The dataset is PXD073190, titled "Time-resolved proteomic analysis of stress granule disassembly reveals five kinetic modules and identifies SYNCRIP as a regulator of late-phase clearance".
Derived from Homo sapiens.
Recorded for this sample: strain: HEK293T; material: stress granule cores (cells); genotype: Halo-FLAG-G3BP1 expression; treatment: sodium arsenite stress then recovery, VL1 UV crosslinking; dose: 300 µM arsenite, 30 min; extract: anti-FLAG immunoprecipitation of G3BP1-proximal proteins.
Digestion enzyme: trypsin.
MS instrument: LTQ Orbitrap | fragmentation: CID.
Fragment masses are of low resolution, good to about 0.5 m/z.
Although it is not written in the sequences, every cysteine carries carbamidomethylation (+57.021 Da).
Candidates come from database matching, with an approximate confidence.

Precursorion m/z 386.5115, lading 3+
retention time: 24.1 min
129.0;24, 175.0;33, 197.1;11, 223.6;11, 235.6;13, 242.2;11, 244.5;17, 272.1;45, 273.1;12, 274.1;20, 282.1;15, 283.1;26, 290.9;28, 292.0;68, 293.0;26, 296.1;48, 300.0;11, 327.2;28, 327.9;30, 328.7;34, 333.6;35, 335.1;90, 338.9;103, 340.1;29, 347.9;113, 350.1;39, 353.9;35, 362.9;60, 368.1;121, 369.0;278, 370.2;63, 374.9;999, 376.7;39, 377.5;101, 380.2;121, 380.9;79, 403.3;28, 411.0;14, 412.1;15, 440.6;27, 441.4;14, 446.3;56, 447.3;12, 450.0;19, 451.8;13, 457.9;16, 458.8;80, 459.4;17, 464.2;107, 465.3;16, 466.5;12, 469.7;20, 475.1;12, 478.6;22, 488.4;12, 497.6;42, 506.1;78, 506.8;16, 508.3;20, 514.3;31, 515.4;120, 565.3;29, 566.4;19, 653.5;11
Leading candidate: KLLEGEECR, carrying an aluminium ion in place of three protons (+23.958 Da) at an undetermined site
Conf.: 90%
Fragment matches:
129.0;24 = ?, 175.0;33 = y1, 197.1;11 = ?, 223.6;11 = ?, 235.6;13 = ?, 242.2;11 = ?, 244.5;17 = ?, 272.1;45 = ?, 273.1;12 = ?, 274.1;20 = ?, 282.1;15 = ?, 283.1;26 = ?, 290.9;28 = ?, 292.0;68 = ?, 293.0;26 = ?, 296.1;48 = ?, 300.0;11 = ?, 327.2;28 = ?, 327.9;30 = ?, 328.7;34 = ?, 333.6;35 = ?, 335.1;90 = y2, 338.9;103 = b6-H2O++, 340.1;29 = ?, 347.9;113 = b6++, 350.1;39 = ?, 353.9;35 = ?, 362.9;60 = ?, 368.1;121 = ?, 369.0;278 = ?, 370.2;63 = ?, 374.9;999 = ?, 376.7;39 = ?, 377.5;101 = ?, 380.2;121 = ?, 380.9;79 = ?, 403.3;28 = ?, 411.0;14 = ?, 412.1;15 = ?, 440.6;27 = ?, 441.4;14 = ?, 446.3;56 = y3-H2O, 447.3;12 = y3-H2O M+1, 450.0;19 = ?, 451.8;13 = ?, 457.9;16 = ?, 458.8;80 = y7++, 459.4;17 = ?, 464.2;107 = y3, 465.3;16 = y3 M+1, 466.5;12 = ?, 469.7;20 = ?, 475.1;12 = ?, 478.6;22 = ?, 488.4;12 = ?, 497.6;42 = ?, 506.1;78 = ?, 506.8;16 = ?, 508.3;20 = ?, 514.3;31 = ?, 515.4;120 = y8++, 565.3;29 = b5, 566.4;19 = ?, 653.5;11 = ?